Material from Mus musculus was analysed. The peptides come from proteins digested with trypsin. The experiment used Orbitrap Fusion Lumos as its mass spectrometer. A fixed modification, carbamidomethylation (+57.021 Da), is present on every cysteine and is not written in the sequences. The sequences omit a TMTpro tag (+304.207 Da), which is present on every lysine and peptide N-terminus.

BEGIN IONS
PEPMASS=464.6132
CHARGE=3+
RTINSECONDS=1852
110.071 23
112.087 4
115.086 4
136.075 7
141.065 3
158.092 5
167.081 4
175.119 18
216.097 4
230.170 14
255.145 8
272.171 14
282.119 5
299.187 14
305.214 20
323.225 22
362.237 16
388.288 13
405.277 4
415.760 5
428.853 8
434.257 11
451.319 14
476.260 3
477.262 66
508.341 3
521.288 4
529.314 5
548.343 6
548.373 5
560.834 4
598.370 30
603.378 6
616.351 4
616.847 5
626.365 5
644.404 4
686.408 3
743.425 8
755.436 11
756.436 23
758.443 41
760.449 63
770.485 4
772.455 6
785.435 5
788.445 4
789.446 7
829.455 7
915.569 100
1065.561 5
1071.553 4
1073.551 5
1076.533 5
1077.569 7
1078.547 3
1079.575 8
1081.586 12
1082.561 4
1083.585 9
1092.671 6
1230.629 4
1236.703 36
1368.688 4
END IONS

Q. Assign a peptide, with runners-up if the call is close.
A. GDPNKPR
Confidence: 98%
Next best: none close

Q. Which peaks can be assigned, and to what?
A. 175.119 y1, 272.171 y2, 915.569 y5, 362.237 b1, 477.262 b2, 560.834 b5²⁺, 158.092 y1-NH3, 255.145 y2-NH3, 644.404 int. PNK, 112.087 immonium R-NH3, 305.214 tag ion

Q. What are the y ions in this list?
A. y1, y2 and y5.

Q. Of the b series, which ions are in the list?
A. b1, b2 and b5.

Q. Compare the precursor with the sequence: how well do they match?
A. The error is 0.0 ppm relative to the theoretical m/z of 464.6132.